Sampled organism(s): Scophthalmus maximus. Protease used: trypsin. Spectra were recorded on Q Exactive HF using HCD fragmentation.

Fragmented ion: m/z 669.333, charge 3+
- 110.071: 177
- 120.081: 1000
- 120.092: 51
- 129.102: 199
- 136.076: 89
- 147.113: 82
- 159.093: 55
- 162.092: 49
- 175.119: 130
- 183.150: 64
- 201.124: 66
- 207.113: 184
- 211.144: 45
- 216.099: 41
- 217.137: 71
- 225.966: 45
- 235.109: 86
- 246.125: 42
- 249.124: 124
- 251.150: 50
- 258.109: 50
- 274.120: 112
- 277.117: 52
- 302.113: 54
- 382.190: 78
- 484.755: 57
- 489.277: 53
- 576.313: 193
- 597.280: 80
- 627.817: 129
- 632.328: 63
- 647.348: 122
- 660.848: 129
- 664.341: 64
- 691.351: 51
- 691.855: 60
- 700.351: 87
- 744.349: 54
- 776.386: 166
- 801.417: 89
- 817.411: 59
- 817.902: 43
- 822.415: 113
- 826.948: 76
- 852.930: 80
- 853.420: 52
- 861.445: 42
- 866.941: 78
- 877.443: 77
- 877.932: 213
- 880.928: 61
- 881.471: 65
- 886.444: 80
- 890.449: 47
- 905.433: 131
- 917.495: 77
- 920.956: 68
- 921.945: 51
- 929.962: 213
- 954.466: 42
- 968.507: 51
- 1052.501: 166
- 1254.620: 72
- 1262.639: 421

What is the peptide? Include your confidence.
FSQMLHPIFEEASNTVR (high)

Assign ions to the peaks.
175.119 y1; 489.277 y4; 576.313 y5; 647.348 y6; 776.386 y7; 905.433 y8; 1052.501 y9; 1262.639 y11; 700.351 y12(2+); 822.415 y14(2+); 886.444 y15(2+); 929.962 y16(2+); 235.109 b2; 744.349 b6; 691.351 y12-18(2+); 877.443 y15-18(2+); 877.932 y15-17(2+); 920.956 y16-18(2+); 207.113 a2; 183.150 internal PI-28; 201.124 internal TV; 211.144 internal PI; 216.099 internal SQ; 249.124 internal FE-28; 251.150 internal LH; 277.117 internal FE; 382.190 internal MLH; 110.071 immonium H; 120.081 immonium F; 691.855 y12-18(2+) 13C

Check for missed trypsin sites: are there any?
No missed cleavages.

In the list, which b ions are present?
b2 and b6.

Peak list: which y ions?
y1, y4, y5, y6, y7, y8, y9, y11, y12, y14, y15 and y16.